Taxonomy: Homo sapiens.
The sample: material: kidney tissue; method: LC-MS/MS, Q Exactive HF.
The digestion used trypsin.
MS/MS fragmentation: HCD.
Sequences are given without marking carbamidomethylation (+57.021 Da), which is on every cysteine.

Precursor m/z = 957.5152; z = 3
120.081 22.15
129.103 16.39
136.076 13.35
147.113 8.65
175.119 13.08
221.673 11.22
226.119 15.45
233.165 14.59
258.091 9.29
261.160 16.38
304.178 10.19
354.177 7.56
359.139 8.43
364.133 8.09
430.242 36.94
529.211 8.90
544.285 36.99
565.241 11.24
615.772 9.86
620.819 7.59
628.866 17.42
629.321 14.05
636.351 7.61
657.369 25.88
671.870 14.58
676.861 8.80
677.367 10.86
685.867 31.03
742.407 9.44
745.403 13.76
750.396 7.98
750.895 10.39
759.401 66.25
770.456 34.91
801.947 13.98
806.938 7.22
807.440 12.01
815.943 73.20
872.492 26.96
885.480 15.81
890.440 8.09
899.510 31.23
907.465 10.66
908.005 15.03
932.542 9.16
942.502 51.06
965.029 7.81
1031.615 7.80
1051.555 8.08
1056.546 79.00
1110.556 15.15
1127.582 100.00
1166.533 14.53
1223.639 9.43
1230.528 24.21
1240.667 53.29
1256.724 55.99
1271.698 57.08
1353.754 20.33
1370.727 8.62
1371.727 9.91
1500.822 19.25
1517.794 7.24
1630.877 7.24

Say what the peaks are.
imm. F at 120.081, y1 at 175.119, int. IF-28 at 233.165, int. PC at 258.091, int. IF at 261.160, b2 at 304.178, int. PCT at 359.139, y4 at 430.242, y5 at 544.285, b10^2 at 629.321, y6 at 657.369, b11-18^2 at 676.861, b11-18^2 iso1 at 677.367, b11^2 at 685.867, y14-17^2 at 742.407, b12-18^2 at 750.396, b12-17^2 at 750.895, b12^2 at 759.401, b13-18^2 at 806.938, b13-18^2 iso1 at 807.440, b13^2 at 815.943, b14^2 at 872.492, y8 at 885.480, b7 at 899.510, b15^2 at 908.005, y9 at 942.502, b16^2 at 965.029, y10 at 1056.546, y11-17 at 1110.556, y11 at 1127.582, y12-17 at 1223.639, y12 at 1240.667, y13 at 1353.754, b11 at 1370.727, b11 iso1 at 1371.727, y14 at 1500.822, b12 at 1517.794, b13 at 1630.877

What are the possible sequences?
FRKPLQEPCTIFLIANGDLINPASR 99%

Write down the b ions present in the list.
b2, b7, b10, b11, b12, b13, b14, b15 and b16.

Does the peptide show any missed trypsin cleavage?
Missed sites: 1, after R2.

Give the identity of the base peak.
Peak m/z 1127.582 -> y11: the last 11 residues (ANGDLINPASR), charge 1+.